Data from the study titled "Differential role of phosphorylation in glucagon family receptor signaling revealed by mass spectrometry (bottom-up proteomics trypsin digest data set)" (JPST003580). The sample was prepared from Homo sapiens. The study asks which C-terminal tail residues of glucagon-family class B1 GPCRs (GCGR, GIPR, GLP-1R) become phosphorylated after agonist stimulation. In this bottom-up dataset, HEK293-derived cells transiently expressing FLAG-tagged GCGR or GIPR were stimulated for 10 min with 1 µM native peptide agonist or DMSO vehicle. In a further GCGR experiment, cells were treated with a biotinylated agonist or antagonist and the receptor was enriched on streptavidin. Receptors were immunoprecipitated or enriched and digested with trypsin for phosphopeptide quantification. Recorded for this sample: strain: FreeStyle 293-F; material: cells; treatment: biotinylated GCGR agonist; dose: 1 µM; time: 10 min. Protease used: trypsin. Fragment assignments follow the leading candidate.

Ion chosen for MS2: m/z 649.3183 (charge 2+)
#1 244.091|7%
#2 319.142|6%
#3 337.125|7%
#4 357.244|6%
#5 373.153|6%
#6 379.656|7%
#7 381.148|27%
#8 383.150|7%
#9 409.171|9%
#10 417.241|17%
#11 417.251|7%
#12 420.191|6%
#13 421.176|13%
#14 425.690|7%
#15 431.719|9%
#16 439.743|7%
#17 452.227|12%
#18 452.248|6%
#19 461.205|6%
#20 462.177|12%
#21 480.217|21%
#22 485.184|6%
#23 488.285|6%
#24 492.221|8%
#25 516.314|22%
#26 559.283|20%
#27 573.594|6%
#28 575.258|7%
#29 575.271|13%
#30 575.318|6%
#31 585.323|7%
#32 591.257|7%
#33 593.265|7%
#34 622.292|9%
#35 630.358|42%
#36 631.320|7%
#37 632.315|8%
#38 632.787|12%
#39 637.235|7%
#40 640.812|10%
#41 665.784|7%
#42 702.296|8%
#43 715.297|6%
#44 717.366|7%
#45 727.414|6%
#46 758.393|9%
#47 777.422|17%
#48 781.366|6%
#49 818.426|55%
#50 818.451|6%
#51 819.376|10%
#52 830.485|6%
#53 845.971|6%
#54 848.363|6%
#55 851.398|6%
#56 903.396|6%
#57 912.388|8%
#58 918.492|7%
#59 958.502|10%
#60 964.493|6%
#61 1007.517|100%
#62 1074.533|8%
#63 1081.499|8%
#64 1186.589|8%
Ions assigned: b2 (244.091); y3 (357.244); b3 (381.148); b4 (480.217); parent-17^2 (640.812); b7 (781.366); y7 (818.426)
Peptide: (+57.02)-GEHVPGFC(+57.02)LPK
Estimated probability: 35%
Other possibilities: GEH(+57.02)VPGFC(+57.02)LPK 5%
The peaks do not settle the modification site.
Measured neutral mass: 1296.622 Da